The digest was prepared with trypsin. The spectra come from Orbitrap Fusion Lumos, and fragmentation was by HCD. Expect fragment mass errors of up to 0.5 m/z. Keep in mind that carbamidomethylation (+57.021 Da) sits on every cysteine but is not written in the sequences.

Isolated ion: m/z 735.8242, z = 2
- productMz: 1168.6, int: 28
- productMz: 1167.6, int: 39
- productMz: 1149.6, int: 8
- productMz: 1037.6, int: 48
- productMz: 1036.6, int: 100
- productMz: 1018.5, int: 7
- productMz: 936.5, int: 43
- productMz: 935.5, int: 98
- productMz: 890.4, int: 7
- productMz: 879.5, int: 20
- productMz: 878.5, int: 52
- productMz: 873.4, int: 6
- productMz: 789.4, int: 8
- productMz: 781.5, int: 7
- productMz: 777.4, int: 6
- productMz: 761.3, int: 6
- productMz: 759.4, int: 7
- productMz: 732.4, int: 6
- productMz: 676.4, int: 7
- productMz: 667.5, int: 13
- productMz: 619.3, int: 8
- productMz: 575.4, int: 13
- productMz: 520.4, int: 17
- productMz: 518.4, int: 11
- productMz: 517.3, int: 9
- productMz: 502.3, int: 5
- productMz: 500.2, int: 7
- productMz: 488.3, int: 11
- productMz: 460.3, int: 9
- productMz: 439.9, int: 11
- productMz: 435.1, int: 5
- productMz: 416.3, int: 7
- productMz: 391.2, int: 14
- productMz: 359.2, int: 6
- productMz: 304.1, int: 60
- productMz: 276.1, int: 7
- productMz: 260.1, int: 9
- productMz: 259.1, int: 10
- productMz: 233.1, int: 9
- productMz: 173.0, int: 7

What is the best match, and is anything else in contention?
DGMMTGPNFEMLK
Assignment confidence: confident
Not ruled out: nothing close

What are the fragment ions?
y3 = 391.2; y4 = 520.4; y5 = 667.5; y6 = 781.5; y7 = 878.5; y7^2 = 439.9; y8 = 935.5; y9 = 1036.6; y10 = 1167.6; b2 = 173.0; b3 = 304.1; b4 = 435.1; y4-H2O = 502.3; y9-H2O = 1018.5; y10-H2O = 1149.6; a3 = 276.1; y7 13C = 879.5; y8 13C = 936.5; y9 13C = 1037.6; y10 13C = 1168.6

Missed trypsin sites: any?
Missed cleavages: none.

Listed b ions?
b2, b3 and b4.